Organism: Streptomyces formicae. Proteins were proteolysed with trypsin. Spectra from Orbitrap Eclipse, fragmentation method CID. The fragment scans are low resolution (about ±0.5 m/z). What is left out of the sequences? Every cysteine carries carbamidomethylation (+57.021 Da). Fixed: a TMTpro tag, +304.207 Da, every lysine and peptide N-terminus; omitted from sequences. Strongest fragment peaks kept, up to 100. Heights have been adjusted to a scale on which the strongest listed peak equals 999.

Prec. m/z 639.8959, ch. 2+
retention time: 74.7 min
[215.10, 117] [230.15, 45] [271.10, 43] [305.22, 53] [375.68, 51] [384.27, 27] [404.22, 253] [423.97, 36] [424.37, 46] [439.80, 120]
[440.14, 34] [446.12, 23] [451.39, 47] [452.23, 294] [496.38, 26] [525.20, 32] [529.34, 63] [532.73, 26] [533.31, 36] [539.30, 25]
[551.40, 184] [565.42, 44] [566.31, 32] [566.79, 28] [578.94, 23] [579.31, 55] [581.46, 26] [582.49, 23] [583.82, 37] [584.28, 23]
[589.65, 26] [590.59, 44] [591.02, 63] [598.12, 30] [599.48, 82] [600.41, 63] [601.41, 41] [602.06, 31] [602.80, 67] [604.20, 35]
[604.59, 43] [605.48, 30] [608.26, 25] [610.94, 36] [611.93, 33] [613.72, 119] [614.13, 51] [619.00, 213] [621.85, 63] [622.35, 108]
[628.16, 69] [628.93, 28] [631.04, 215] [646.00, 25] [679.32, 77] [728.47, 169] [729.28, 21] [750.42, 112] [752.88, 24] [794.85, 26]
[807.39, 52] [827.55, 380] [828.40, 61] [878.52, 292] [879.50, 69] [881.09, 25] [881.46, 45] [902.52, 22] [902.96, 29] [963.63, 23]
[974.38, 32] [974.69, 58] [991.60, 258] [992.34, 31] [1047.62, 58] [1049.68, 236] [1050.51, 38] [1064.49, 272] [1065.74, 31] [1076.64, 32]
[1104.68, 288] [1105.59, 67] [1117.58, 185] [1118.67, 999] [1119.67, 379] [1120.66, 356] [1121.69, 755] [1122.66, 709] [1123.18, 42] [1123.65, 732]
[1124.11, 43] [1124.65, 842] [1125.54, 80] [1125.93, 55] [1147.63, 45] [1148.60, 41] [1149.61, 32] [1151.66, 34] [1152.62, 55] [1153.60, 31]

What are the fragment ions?
529.34: y5; 728.47: y7 +QA; 827.55: y8 +V; 452.23: b1 +F; 551.40: b2 +V; 679.32: b3 +Q; 750.42: b4 +A; 807.39: b5 +G; 878.52: b6 +A; 991.60: b7 +L; 1104.68: b8 +L; 384.27: y3-NH3; 533.31: b2-H2O; 424.37: a1; 963.63: a7; 631.04: prec-H2O^2+; 729.28: y7 M+1; 828.40: y8 M+1; 879.50: b6 M+1; 1105.59: b8 M+1

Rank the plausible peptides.
FVQAGALLR
Est. probability: 0.99

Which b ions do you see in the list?
b1, b2, b3, b4, b5, b6, b7 and b8.